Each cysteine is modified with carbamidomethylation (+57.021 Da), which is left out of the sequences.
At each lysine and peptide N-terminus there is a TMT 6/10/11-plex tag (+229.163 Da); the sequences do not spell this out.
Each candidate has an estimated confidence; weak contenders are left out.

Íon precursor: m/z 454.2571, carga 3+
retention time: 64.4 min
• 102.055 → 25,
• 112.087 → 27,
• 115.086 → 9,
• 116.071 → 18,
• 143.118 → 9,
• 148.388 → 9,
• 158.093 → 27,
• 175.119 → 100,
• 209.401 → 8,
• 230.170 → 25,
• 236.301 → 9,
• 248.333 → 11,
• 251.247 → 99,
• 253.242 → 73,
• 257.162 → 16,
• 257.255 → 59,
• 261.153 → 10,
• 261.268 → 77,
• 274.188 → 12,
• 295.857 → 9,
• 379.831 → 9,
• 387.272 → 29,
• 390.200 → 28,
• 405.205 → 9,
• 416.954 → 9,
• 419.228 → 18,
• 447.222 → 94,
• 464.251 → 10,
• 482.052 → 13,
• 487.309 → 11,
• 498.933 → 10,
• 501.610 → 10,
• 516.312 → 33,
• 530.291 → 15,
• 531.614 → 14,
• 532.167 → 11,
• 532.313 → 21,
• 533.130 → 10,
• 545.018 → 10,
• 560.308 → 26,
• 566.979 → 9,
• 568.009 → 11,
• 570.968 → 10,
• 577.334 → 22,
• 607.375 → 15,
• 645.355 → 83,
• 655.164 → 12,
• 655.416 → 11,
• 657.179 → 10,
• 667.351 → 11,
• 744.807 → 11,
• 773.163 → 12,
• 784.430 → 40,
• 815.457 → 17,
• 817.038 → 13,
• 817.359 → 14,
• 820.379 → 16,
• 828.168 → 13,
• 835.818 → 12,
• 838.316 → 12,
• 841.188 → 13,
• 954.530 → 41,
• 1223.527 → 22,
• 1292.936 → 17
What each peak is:
- 175.119: y1 +R
- 274.188: y2 +V
- 387.272: y3 +L
- 516.312: y4 +E
- 645.355: y5 +E
- 390.200: b1 +C
- 447.222: b2 +G
- 560.308: b3 +I
- 158.093: y1-NH3
- 257.162: y2-NH3
- 784.430: y6-NH3
- 954.530: y8-NH3
- 419.228: a2
- 532.313: a3
- 102.055: immonium E
- 112.087: immonium R-NH3
- 230.170: whole tag
Rank 1: CGIREELVR
Est. probability: 99%
Next best: none in contention
PTMs: only the fixed ones
Elemental formula: C54[13C]4H102N17[15N]O17S
Error: -0.1 ppm
Backbone bonds with an ion: 8 of 8
Protein match: Rootletin (MGAL_10B030738, A0A8B6DTX0)
Residues: 820-828
Measured neutral mass: 1359.749 Da
Stretches of unproven order: none

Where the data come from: The specimen is from Mytilus galloprovincialis. Sample details: run type: fraction series; material: gills; mixed conditions: control, solvent control (acetone) and TDCPP 10 µg/L at 7 and 28 days; extract: high pH reversed-phase peptide fraction; fraction: fraction 3. Proteolysis was carried out with trypsin. Instrument = LTQ Orbitrap Elite.